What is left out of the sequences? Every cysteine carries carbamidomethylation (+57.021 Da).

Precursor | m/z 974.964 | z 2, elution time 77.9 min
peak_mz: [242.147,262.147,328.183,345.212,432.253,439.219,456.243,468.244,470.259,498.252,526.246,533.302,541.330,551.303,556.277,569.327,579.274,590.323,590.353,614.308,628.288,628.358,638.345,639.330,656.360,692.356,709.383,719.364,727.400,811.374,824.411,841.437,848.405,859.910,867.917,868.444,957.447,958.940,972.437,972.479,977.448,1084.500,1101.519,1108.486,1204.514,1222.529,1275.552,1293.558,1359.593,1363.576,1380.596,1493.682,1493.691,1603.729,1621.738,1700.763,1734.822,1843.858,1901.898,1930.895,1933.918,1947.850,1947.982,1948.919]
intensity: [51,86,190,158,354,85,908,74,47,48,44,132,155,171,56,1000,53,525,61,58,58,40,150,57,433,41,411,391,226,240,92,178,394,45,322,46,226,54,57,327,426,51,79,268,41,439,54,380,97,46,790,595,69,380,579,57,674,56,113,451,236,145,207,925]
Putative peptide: DVLQLSANMEEEGTGISR, 99%
Mods: none
Monoisotopic mass: 1947.9208 Da
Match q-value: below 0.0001
Precursor neutral mass: 1947.913 Da
Peak identities: 242.147: LQ internal | 262.147: y2 | 328.183: b3 | 432.253: y4 | 439.219: b4-NH3 | 456.243: b4 | 533.302: y5 | 541.330: a5 | 569.327: b5 | 590.323: y6 | 628.358: a6 | 638.345: b6-H2O | 639.330: b6-NH3 | 656.360: b6 | 709.383: b7-H2O | 719.364: y7 | 727.400: b7 | 811.374: y15++ | 824.411: b8-NH3 | 841.437: b8 | 848.405: y8 | 867.917: y16++ | 972.479: b9 | 977.448: y9 | 1084.500: b10-NH3 | 1101.519: b10 | 1108.486: y10 | 1204.514: y11-H2O | 1222.529: y11 | 1275.552: y12-H2O | 1293.558: y12 | 1359.593: b12 | 1363.576: y13-NH3 | 1380.596: y13 | 1493.691: y14 | 1603.729: y15-H2O | 1621.738: y15 | 1734.822: y16 | 1948.919: p

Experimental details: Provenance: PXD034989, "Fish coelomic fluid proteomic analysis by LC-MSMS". Cleavage enzyme: trypsin. The instrument was timsTOF Pro.